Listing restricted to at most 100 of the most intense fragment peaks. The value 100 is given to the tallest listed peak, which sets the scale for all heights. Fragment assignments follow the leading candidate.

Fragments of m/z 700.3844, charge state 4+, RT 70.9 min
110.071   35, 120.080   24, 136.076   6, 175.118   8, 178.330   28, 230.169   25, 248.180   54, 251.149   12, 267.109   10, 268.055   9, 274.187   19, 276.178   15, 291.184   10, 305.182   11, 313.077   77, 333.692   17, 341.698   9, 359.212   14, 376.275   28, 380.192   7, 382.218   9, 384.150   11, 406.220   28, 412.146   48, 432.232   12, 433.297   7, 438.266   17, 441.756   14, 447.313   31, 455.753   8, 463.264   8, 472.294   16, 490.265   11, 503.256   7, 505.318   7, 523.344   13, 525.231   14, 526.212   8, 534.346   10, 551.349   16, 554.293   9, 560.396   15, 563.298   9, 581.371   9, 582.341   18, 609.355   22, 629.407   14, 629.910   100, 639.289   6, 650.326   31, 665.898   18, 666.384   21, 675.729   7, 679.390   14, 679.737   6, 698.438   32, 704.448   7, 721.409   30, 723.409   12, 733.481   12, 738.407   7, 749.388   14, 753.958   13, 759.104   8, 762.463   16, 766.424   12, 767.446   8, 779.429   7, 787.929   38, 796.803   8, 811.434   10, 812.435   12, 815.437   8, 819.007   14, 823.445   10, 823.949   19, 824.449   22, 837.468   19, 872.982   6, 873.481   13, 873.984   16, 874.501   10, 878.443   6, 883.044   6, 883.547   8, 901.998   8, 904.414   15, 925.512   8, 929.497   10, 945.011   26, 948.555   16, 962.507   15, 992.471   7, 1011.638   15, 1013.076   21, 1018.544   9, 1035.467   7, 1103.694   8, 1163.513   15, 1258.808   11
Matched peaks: 376.275 (y1), 433.297 (y2), 534.346 (y3), 704.448 (y5), 665.898 (y10(2+)), 723.409 (y11(2+)), 787.929 (y12(2+)), 837.468 (y13(2+)), 945.011 (y15(2+)), 1018.544 (y16(2+)), 359.212 (b1), 472.294 (b2), 609.355 (b3), 305.182 (b3(2+)), 333.692 (b4(2+)), 382.218 (b5(2+)), 455.753 (b6(2+)), 563.298 (b8(2+)), 490.265 (b7-H2O(2+)), 554.293 (b8-H2O(2+)), 110.071 (imm H), 120.080 (imm F), 230.169 (tag ion)
Matches: {"[TMT6plex]-ELHGPFSQVEDLERVEGITGK[TMT6plex]": "99%"}
PTMs: a TMT 6/10/11-plex tag on the N-terminus and a TMT 6/10/11-plex tag on K21 | Cleavages seen: 14 of 20 | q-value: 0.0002 | Observed mass: 2797.508 Da | Order not fixed by the main ion series: S7-Q8, L12-E16, G17-I18

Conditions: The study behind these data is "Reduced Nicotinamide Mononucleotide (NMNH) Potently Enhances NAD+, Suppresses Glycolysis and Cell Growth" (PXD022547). Taxonomy: Homo sapiens. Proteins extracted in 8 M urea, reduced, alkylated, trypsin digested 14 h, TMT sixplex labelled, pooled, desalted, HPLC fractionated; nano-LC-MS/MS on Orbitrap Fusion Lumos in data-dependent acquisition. Sample conditions: material: cultured cells. The protease used was trypsin. For these measurements the instrument was Orbitrap Fusion Lumos and fragmentation was done by HCD.